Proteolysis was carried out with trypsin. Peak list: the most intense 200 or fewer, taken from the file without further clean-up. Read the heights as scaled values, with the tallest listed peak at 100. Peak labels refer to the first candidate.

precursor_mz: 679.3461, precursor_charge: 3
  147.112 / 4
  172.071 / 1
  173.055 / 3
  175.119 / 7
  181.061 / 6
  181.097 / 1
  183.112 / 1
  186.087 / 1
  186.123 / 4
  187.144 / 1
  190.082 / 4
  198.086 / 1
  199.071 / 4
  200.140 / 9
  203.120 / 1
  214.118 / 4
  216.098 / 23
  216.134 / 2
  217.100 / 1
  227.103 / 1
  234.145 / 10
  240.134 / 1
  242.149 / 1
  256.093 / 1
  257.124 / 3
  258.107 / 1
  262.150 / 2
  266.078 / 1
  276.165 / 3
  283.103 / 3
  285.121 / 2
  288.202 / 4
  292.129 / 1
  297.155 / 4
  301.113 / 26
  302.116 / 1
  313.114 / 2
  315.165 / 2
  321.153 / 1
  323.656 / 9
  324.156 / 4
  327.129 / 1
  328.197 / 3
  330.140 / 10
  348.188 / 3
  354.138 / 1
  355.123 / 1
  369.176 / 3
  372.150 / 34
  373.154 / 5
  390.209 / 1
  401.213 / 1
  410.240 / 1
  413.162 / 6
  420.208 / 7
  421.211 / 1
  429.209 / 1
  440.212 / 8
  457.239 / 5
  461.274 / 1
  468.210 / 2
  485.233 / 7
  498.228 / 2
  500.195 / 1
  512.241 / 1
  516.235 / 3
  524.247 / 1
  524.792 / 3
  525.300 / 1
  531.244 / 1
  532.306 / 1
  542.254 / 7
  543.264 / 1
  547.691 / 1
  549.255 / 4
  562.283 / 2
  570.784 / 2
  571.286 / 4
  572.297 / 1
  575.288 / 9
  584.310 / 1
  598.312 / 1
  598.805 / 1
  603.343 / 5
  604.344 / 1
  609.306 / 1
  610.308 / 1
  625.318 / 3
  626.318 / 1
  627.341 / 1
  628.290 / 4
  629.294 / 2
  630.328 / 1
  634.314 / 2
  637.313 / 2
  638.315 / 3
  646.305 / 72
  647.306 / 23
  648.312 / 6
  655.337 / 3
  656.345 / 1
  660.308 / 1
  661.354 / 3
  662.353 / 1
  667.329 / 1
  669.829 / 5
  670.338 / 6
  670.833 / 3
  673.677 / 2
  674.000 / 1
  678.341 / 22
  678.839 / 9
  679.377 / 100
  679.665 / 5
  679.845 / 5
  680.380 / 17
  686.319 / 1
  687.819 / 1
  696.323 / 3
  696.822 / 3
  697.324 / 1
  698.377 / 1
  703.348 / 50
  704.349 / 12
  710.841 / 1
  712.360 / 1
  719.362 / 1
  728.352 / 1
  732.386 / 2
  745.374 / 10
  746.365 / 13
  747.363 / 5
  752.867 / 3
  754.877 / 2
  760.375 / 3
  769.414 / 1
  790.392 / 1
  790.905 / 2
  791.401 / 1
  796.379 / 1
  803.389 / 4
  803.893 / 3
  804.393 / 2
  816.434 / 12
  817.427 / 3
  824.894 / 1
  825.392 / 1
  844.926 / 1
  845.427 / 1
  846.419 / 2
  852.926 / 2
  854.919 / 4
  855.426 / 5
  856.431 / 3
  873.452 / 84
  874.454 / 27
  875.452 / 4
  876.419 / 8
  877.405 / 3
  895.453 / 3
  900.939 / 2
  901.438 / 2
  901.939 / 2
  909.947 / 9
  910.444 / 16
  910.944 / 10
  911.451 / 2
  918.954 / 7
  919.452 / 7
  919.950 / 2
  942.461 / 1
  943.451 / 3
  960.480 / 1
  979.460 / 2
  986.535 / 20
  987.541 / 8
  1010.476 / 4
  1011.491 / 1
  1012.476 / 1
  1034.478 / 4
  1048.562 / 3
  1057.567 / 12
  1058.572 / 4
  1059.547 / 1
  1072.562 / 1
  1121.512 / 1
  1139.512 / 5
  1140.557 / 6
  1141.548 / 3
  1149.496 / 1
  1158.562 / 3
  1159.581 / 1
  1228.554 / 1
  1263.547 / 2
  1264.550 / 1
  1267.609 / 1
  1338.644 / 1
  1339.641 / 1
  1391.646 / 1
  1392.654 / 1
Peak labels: {"147.112": "y1", "183.112": "b2-NH3", "200.140": "b2", "216.134": "y2-H2O", "234.145": "y2", "328.197": "b3", "348.188": "y3", "440.212": "b4-NH3", "457.239": "b4", "461.274": "y4", "532.306": "y5", "562.283": "b11-H2O++", "571.286": "b11++", "603.343": "y6", "604.344": "y6 M+1", "634.314": "y11++", "669.829": "y12++", "673.677": "precursor-NH3+++", "698.377": "b7", "710.841": "y13-NH3++", "719.362": "y13++", "732.386": "y7", "746.365": "y14-NH3++", "752.867": "b14++", "754.877": "y14++", "769.414": "b8", "790.392": "y15++", "844.926": "b16++", "845.427": "b16++ M+1", "846.419": "y16-NH3++", "854.919": "y16++", "855.426": "y16++ M+1", "895.453": "y8", "909.947": "y17-H2O++", "910.444": "y17-NH3++", "910.944": "y17-NH3++ M+1", "911.451": "y17-NH3++ M+2", "918.954": "y17++", "919.452": "y17++ M+1", "919.950": "y17++ M+2", "1010.476": "y9", "1121.512": "y10-H2O", "1139.512": "y10", "1267.609": "y11", "1338.644": "y12", "1339.641": "y12 M+1"}
Best match: AKQEAAVAKEDYEAALNSK
Assignment confidence: confident, 99%
Other possibilities: nothing close
Formula: C87H142N24O32
Calculated monoisotopic mass: 2035.0222 Da
Matched intensity: 16%
Cleavages seen: 17 of 18
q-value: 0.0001
Order not shown by the fragments: A1-K2